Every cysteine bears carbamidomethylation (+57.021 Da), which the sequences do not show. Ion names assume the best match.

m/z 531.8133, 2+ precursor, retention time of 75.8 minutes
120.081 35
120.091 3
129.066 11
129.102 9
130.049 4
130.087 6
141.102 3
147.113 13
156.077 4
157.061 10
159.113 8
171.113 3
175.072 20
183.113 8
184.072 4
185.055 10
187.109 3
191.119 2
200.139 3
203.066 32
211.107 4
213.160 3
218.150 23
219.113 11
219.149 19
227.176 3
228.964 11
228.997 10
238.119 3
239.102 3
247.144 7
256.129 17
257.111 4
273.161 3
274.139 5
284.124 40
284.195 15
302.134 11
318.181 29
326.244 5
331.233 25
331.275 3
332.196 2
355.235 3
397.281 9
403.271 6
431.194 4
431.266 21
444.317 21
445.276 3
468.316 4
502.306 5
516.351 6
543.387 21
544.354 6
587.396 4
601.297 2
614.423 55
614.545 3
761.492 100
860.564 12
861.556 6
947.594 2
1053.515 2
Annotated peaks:
- 761.49: y7
- 614.42: y6
- 284.12: b3-H2O
- 120.08: imm F
- 203.07: b2
- 318.18: int(VFA)
- 331.23: y3
- 218.15: y2
- 543.39: y5
- 444.32: y4
- 431.27: int(FAVL)
- 175.07: a2
- 219.15: int(VF-CO)
- 284.20: int(AVL)
- 147.11: y1
- 860.56: y8
- 219.11: int(FA)
- 302.13: b3
- 185.06: b2-H2O
- 397.28: int(AVLL)
- 129.10: y1-H2O
- 159.11: int(SV-CO)
- 247.14: int(VF)
- 130.09: y1-NH3
- 274.14: a3
- 326.24: int(VLL)
- 431.19: b4-H2O
- 213.16: int(VL)
- 171.11: int(AV)
- 227.18: int(LL)
- 187.11: int(SV)
- 200.14: y2-H2O
- 601.30: b6-H2O
- 191.12: int(FA-CO)
- 947.59: y9
Proposed sequence: N(deam)SVFAVLLAK (0.99)
Precursor error: -0.0 ppm
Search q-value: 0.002
Observed mass: 1061.612 Da
Order not fixed by the main ion series: none

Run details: Sample details: organism: Metallosphaera javensis and Candidatus Micrarchaeota ARM-1; material: whole cells; treatment: co-culture with symbiont ARM-1. Proteolytic enzyme: trypsin. Mass spectrometer: Orbitrap Exploris 480. Fragmentation method: HCD.